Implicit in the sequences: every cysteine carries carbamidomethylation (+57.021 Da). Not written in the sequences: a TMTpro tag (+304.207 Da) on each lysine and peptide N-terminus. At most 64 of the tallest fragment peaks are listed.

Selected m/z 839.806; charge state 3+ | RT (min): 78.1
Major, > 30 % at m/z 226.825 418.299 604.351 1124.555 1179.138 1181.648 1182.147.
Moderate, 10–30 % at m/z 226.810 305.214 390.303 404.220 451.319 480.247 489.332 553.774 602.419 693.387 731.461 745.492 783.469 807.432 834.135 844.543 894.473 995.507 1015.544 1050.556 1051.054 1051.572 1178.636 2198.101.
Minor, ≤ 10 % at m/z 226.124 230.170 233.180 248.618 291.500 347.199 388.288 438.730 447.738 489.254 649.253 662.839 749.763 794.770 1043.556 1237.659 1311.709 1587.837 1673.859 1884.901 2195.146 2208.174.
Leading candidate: LALELSYTDATGLREEK (highly likely, 90%)
Calculated mass: 2516.3983 Da; Explained intensity: 25%; Bonds covered: 7 of 16; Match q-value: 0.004; From protein: Outer membrane protein beta-barrel domain-containing protein (Bd0756, Q6MPT5); Protein positions: 61-77; Organism: Bdellovibrio bacteriovorus; Observed mass: 2516.396 Da; Residues the ladder does not order: S6-D9, A10-E16
Annotated peaks:
305.214: tag ion
390.303: a1
418.299: b1
451.319: y1
489.332: b2
602.419: b3
604.351: y8++
731.461: b4
834.135: precursor-NH3+++
844.543: b5
1050.556: y16++
1051.054: y16++ 13C
1673.859: y12

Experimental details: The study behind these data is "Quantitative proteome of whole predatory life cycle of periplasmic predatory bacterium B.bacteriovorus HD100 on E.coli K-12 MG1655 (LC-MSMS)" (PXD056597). The sample derives from Bdellovibrio bacteriovorus HD100. Conditions of this sample: strain: HD100 and K-12 MG1655; material: cell pellet; genotype: wild type; medium: Ca/HEPES buffer. Proteins were subjected to digestion with trypsin. Run on Orbitrap Fusion Lumos.